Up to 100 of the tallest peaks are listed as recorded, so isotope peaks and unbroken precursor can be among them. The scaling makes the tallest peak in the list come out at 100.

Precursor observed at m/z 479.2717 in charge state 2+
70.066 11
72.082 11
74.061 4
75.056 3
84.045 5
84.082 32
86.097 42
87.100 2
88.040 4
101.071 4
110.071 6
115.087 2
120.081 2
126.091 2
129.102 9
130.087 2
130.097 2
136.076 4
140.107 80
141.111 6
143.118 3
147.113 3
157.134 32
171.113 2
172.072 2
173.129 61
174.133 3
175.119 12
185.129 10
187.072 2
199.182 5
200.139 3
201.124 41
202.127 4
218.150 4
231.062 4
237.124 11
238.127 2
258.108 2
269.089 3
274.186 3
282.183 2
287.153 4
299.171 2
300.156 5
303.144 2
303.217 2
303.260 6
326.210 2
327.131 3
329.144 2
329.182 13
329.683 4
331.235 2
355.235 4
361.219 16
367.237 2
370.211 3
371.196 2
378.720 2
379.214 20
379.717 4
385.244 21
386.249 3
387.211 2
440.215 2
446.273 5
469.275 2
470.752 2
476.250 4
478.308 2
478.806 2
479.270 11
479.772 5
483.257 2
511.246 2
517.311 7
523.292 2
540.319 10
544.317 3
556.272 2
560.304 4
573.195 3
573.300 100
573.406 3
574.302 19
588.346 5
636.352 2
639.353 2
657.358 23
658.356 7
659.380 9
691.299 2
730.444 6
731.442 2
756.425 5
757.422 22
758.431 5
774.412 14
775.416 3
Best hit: SLK(prop)PDSVR
Estimated confidence: 0.90
Formula: C41H72N12O14
Matched intensity: 50%
Cleavages seen: 6 of 7
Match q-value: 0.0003
Peak identities: imm(P) = 70.066 | imm(V) = 72.082 | imm(L/I) = 86.097 | imm(L/I) M+1 = 87.100 | imm(D) = 88.040 | a2 = 173.129 | a2 M+1 = 174.133 | y1 = 175.119 | b2 = 201.124 | b2 M+1 = 202.127 | y2 = 274.186 | internal K(prop)P = 282.183 | y5^2+ = 287.153 | y3 = 361.219 | b3-H2O = 367.237 | y6-H2O^2+ = 370.211 | y6^2+ = 379.214 | y6^2+ M+1 = 379.717 | b3 = 385.244 | b3 M+1 = 386.249 | y4 = 476.250 | parent^2+ = 479.270 | parent^2+ M+1 = 479.772 | y5-NH3 = 556.272 | y5 = 573.300 | y5 M+1 = 574.302 | y6 = 757.422 | y6 M+1 = 758.431

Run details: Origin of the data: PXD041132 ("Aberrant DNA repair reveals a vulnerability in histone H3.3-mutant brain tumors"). Sampled organism(s): Homo sapiens. The sample: strain: U2OS; material: cells (histone gel bands from total extract). Protease for the digest: trypsin. These are HCD spectra acquired on Q Exactive HF.